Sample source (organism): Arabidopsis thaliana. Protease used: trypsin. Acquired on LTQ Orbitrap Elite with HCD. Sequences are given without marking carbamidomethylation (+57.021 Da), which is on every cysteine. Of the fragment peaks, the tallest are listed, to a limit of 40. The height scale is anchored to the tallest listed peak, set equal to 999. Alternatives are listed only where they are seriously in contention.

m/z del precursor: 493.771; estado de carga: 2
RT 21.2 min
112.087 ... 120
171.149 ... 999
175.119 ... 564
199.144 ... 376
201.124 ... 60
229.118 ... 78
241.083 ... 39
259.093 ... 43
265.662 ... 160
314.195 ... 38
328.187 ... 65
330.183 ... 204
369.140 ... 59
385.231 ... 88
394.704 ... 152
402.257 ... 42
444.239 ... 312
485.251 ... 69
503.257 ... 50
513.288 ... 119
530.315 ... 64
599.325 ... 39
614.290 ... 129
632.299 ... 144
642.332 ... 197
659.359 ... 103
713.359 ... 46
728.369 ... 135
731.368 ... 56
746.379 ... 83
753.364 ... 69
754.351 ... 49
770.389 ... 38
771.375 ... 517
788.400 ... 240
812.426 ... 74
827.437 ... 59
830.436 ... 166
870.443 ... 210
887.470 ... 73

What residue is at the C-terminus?
Arginine, written R.

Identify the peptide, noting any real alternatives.
VVEEQARR (0.99)

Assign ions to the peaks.
175.119: y1, 402.257: y3, 530.315: y4, 265.662: y4(2+), 659.359: y5, 330.183: y5(2+), 788.400: y6, 394.704: y6(2+), 887.470: y7, 444.239: y7(2+), 199.144: b2, 328.187: b3, 812.426: b7, 314.195: y2-NH3, 385.231: y3-NH3, 513.288: y4-NH3, 642.332: y5-NH3, 770.389: y6-H2O, 771.375: y6-NH3, 870.443: y7-NH3, 171.149: a2, 201.124: VE-CO internal, 229.118: VE internal, 241.083: EE-H2O internal, 259.093: EE internal, 112.087: imm. R-NH3